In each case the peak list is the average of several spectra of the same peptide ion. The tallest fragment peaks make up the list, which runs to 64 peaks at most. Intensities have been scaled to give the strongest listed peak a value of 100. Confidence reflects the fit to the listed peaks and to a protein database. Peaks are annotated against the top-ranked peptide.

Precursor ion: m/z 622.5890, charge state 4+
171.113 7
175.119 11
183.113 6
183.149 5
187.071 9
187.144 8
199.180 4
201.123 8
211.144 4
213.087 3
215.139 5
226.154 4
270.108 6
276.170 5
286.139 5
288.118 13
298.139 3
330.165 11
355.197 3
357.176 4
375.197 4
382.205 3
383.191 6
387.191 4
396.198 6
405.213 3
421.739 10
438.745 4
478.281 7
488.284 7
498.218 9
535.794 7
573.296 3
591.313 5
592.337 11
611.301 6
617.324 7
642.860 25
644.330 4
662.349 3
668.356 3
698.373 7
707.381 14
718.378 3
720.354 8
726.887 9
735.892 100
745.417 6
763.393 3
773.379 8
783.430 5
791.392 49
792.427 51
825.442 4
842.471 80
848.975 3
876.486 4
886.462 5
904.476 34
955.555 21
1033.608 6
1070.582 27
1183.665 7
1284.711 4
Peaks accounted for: y1+ = 175.119, y3+ = 375.197, y4+ = 488.284, y5+ = 617.324, y6+ = 745.417, y7+ = 842.471, y7++ = 421.739, y8+ = 955.555, y8++ = 478.281, y9+ = 1070.582, y9++ = 535.794, y10+ = 1183.665, y10++ = 592.337, y11+ = 1284.711, y11++ = 642.860, y12++ = 707.381, y13++ = 735.892, y14++ = 792.427, y15++ = 848.975, b2+ = 276.170, b3+ = 405.213, b5+ = 591.313, b6+ = 720.354, b7+ = 791.392, b7++ = 396.198, b8+ = 904.476, y7-NH3+ = 825.442, y12-H2O++ = 698.373, y13-H2O++ = 726.887, y14-H2O++ = 783.430, b5-H2O+ = 573.296, b7-H2O+ = 773.379, b8-H2O+ = 886.462, b12-NH3++ = 644.330, a7+ = 763.393, a8+ = 876.486, internal LG = 171.113, internal LP-CO = 183.149, internal GE = 187.071, internal TL-CO = 187.144, internal LP = 211.144, internal TL = 215.139, internal PK = 226.154, internal GET-H2O = 270.108, internal GET = 288.118, internal TLD = 330.165, internal PKE = 355.197, internal SVEA = 387.191, internal PKELAE = 668.356
Top candidate: FKESVEAILGETLDLPKELAER
Confidence in the match: confident
Theoretical neutral mass: 2486.3268 Da
Protein match: Threonine synthase (thrC, P00934)
Order taken from the database: F1-K2, S4-V5, A20-E21

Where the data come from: The sample comes from Escherichia coli. The spectra were recorded with HCD fragmentation.